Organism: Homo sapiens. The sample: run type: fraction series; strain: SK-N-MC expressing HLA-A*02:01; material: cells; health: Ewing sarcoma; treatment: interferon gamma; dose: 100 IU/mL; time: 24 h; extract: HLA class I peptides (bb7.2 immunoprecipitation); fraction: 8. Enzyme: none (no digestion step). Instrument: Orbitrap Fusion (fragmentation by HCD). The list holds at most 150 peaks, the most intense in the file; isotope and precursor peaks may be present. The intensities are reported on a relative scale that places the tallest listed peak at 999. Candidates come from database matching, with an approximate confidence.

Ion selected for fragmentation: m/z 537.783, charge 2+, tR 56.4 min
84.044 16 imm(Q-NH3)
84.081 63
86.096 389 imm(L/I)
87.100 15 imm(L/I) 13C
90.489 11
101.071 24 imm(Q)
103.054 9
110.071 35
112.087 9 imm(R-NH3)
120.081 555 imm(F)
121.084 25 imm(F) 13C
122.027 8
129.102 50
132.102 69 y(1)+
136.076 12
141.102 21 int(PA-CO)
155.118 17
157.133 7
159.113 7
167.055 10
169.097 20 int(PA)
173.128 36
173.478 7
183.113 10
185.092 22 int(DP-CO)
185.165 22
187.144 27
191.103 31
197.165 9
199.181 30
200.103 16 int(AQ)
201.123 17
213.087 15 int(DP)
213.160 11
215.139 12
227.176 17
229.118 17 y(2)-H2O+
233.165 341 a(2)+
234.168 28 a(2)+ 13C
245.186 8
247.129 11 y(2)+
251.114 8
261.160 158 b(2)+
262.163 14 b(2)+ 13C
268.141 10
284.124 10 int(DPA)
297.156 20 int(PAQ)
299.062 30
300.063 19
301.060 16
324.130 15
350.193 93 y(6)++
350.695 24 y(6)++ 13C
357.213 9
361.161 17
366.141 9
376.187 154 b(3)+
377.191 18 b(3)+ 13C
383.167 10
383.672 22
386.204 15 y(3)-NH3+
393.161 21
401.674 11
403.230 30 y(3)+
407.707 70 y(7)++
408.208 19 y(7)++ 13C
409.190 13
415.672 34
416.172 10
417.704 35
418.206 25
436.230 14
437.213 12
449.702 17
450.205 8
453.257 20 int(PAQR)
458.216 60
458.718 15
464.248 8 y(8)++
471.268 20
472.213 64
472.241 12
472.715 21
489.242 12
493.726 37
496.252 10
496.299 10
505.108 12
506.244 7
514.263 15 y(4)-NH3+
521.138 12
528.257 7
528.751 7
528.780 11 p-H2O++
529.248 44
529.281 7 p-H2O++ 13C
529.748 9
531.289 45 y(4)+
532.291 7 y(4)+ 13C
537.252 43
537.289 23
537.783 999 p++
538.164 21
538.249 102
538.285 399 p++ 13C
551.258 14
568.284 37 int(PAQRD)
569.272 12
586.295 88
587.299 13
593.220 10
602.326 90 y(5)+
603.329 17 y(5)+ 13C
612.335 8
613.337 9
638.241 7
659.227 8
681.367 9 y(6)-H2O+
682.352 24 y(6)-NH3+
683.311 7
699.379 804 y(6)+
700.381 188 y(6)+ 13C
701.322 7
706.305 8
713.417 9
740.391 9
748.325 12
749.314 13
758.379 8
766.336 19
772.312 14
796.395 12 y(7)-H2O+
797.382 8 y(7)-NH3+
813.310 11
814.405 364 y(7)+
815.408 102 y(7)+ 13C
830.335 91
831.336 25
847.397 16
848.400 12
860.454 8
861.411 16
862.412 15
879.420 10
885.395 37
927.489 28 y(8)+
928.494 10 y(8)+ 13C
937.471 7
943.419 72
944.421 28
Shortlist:
1. FLDPAQRDL 99%
Modified residues: none; Calculated monoisotopic mass: 1073.5506 Da; Species: Homo sapiens; Order not fixed by the main ion series: none